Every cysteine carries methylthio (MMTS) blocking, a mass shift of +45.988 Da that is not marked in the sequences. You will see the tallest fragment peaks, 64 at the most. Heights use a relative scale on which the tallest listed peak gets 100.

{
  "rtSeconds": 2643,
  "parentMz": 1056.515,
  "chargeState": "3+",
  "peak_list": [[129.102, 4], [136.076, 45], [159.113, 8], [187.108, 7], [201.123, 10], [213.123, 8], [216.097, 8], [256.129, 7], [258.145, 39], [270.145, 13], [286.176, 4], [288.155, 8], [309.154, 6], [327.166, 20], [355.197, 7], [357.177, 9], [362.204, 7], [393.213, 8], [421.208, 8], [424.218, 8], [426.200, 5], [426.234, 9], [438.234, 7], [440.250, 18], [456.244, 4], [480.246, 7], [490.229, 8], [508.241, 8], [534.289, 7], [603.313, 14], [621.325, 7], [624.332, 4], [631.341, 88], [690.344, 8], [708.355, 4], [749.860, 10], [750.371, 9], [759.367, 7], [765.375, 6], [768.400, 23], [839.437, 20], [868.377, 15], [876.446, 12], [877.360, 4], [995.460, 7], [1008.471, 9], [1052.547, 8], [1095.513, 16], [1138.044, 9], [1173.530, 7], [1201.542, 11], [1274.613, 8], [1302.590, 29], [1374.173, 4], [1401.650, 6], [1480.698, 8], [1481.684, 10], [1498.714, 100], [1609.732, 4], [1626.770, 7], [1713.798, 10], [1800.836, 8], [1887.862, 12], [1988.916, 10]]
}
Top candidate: SGLYSLSSVVSVTSSSQPVTCNVAHPATNTK 0.99
Mods: only the fixed ones; Monoisotopic mass: 3166.5275 Da; Matched intensity: 76%; Bond coverage: 20 of 30; Neutral mass: 3166.523 Da
Peak annotations:
  129.102 y1-H2O
  136.076 Y immonium
  159.113 int SV-CO
  187.108 int SV
  201.123 int SL
  216.097 int SQ
  258.145 b3
  270.145 int PAT
  286.176 int SVV
  288.155 int SLS
  362.204 y3
  393.213 a4
  421.208 b4
  426.234 int QPVT
  480.246 a5
  490.229 b5-H2O
  508.241 b5
  534.289 y5
  603.313 b6-H2O
  621.325 b6
  631.341 y6
  690.344 b7-H2O
  708.355 b7
  749.860 y14++
  768.400 y7
  839.437 y8
  876.446 b9-H2O
  1052.547 y10
  1201.542 y11
  1302.590 y12
  1374.173 y27++
  1401.650 y13
  1480.698 y14-H2O
  1481.684 y14-NH3
  1498.714 y14
  1609.732 y15-NH3
  1626.770 y15
  1713.798 y16
  1800.836 y17
  1887.862 y18
  1988.916 y19

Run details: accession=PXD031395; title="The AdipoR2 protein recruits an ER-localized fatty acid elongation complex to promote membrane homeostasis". Species listed for the study: Caenorhabditis elegans and Homo sapiens. Recorded for this sample: strain: HEK293; material: cells; genotype: HA::AdipoR2 stable expression; extract: anti-HA immunoprecipitate; method: Q Exactive HF, HCD. The protein sample was treated with trypsin for digestion. Ion dissociation was performed by HCD.